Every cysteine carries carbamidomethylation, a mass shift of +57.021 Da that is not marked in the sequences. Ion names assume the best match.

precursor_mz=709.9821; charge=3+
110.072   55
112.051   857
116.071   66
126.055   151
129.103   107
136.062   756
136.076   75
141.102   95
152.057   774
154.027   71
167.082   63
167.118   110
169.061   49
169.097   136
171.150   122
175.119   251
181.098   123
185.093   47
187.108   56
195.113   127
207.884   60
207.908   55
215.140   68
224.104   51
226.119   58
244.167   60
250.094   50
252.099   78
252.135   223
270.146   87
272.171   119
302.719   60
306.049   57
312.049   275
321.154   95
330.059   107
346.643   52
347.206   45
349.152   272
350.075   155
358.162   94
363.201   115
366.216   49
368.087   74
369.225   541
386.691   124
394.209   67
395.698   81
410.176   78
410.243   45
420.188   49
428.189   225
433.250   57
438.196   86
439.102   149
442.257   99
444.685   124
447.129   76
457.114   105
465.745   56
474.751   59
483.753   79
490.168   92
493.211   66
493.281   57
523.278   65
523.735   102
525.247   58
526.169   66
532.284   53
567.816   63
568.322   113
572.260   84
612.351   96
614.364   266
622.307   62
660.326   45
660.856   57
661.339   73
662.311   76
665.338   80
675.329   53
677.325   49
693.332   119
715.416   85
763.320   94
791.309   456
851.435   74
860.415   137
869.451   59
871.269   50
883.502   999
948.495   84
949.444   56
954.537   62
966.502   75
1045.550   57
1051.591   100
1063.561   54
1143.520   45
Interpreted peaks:
* 175.119 = y1
* 272.171 = y2
* 369.225 = y3
* 523.735 = y10^2+
* 1143.520 = y11
* 572.260 = y11^2+
* 526.169 = b4
* 791.309 = b7
* 444.685 = b8^2+
* 493.211 = b9^2+
* 851.435 = y9-98
* 948.495 = y10-98
* 474.751 = y10-98^2+
* 1045.550 = y11-98
* 523.278 = y11-98^2+
* 428.189 = b4-98
* 525.247 = b5-98
* 693.332 = b7-98
* 395.698 = b8-98^2+
* 677.325 = prec-98^3+
* 363.201 = int PPAP
Candidates, best first:
- DRSS(ph)PPAPPPPPSAGST(ph)PPR, speculative, 25%
- DRSS(ph)PPAPPPPPSAGS(ph)TPPR, speculative, 25%
- DRSS(ph)PPAPPPPPS(ph)AGSTPPR, speculative, 25%
- DRS(ph)SPPAPPPPPSAGST(ph)PPR, speculative, 5%
The fragments leave the site open.
Protein's organism: Neurospora crassa
Observed mass: 2126.924 Da

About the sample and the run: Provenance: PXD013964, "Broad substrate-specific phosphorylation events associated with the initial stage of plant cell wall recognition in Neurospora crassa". Species: Neurospora crassa. Experimental condition: strain: FGSC 2489; genotype: wild type; medium: Vogel's salts, pre-grown on 2% sucrose; treatment: D-xylose; dose: 2 mM; time: 2 minute; extract: IMAC phosphopeptide enrichment. Enzymatic digestion was performed using trypsin. Instrument: Q Exactive.